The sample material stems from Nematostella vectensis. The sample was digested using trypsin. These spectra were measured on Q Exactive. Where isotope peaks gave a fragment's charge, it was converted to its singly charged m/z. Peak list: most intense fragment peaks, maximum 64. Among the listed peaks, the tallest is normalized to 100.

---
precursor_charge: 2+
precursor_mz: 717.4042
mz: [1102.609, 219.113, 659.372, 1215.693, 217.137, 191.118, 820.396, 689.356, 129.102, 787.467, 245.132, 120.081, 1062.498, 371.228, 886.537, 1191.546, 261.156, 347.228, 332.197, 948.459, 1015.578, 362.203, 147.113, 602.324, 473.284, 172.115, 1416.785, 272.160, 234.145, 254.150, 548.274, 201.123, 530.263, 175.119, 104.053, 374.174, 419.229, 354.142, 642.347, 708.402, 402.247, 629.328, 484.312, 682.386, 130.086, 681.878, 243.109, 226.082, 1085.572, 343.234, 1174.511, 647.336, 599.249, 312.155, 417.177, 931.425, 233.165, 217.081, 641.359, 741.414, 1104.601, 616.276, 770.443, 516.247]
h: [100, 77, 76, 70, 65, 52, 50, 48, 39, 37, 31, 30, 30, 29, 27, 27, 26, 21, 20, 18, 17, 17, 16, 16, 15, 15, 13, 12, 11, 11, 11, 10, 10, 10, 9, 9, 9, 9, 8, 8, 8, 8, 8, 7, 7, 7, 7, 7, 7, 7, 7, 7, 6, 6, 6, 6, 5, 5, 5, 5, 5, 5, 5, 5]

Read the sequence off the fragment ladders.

Charge 2+ and m/z 717.4042 put the neutral mass of the precursor at 1432.794 Da.

y ladder as read from the C-terminus, with water plus a proton (19.018) as the base:
y1 147.113: +128.095 = K
y2 261.156: +114.043 = N
y3 362.203: +101.047 = T
y? 659.372: +297.169 = unidentified residues
y? 787.467: +128.095 = K
y? 886.537: +99.070 = V
y? 1015.578: +129.041 = E
y? 1102.609: +87.031 = S
y? 1215.693: +113.084 = L/I
MH+ minus the last y ion: 218.11 = a gap that fits A + F (order open)

In the b series, reading runs from the N-terminus and begins at a proton (1.007):
b2 219.113: +218.106 = a gap that fits A + F (order open)
b3 332.197: +113.084 = L/I
b4 419.229: +87.032 = S
b5 548.274: +129.045 = E
b6 647.336: +99.062 = V

Result: <218.106>LSEVK<297.169>TNK, incomplete where a mass is shown. Any L could be I.

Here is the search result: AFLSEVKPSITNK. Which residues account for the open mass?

- AF: calculated 218.106, observed 218.106
- PSI: calculated 297.169, observed 297.169
Calculated mass 1432.793 Da; observed 1432.794 Da.

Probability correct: 99%
Matched peaks: 1102.609 y10 | 219.113 b2 | 659.372 y6 | 1215.693 y11 | 191.118 a2 | 129.102 y1-H2O | 787.467 y7 | 120.081 F immonium | 886.537 y8 | 261.156 y2 | 332.197 b3 | 1015.578 y9 | 362.203 y3 | 147.113 y1 | 548.274 b5 | 201.123 internal-LS | 530.263 b5-H2O | 419.229 b4 | 642.347 y6-NH3 | 708.402 parent-H2O 2+ | 629.328 b6-H2O | 682.386 y12 2+ isotope | 130.086 y1-NH3 | 681.878 y12 2+ | 647.336 b6 | 217.081 internal-SE | 641.359 y6-H2O | 770.443 y7-NH3